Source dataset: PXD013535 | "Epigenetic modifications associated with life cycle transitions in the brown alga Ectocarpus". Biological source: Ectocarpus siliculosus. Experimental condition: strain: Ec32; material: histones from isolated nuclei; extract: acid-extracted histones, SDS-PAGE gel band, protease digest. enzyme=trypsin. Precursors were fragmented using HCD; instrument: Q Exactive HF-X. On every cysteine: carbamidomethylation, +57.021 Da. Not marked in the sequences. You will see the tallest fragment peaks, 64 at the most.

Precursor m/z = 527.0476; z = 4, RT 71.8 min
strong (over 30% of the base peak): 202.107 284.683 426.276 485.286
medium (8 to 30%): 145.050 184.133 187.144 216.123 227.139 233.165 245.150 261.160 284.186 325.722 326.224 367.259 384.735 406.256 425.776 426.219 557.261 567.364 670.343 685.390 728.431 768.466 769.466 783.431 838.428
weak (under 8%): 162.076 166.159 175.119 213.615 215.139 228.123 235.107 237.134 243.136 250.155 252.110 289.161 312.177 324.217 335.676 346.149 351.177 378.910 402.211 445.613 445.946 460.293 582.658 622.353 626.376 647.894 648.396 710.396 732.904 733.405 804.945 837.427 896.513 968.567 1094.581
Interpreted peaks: y1 +R = 175.119; y2 +N = 289.161; y3 +H = 426.219; y3^2 = 213.615; y4 +M = 557.261; y5 +L = 670.343; y5^2 = 335.676; y6 +L = 783.431; y7 +L = 896.513; y13^2 = 804.945; y14^3 +H = 582.658; b2 +FL = 261.160; b6 = 710.396; a2 = 233.165
Match: FLVHNVKELELLLMHNR (confidence 99%)
Mods: none; Molecular formula: C96H157N27O24S; Calculated mass: 2104.1616 Da; Bonds covered: 11 of 16; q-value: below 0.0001; Organism: Ectocarpus siliculosus; Measured neutral mass: 2104.161 Da